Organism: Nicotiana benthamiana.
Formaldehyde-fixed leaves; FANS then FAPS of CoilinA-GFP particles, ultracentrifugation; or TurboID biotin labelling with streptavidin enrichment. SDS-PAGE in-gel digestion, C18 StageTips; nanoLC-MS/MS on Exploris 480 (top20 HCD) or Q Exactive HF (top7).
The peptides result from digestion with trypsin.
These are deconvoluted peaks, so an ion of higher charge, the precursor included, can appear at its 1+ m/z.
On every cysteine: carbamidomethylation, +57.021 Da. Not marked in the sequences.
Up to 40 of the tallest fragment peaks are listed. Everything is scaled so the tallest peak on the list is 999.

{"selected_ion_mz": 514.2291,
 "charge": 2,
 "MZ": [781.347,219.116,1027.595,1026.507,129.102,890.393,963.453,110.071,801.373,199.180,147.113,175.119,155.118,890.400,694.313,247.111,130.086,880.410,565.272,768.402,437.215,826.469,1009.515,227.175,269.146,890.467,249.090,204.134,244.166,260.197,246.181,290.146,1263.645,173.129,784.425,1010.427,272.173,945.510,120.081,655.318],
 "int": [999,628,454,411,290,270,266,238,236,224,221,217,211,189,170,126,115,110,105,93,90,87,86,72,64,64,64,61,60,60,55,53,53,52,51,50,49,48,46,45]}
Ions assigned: 120.081 F immonium, 175.119 y1, 219.116 a2, 247.111 b2, 290.146 y2, 437.215 y3, 565.272 y4, 694.313 y5, 781.347 y6, 880.410 y7
Top candidate: M[Oxidation]VSEQFDR
Match confidence: 99%
PTMs: oxidation on M1; Calculated monoisotopic mass: 1026.4440 Da; Bonds covered: 7 of 7; Observed mass: 1026.444 Da; Order taken from the database: none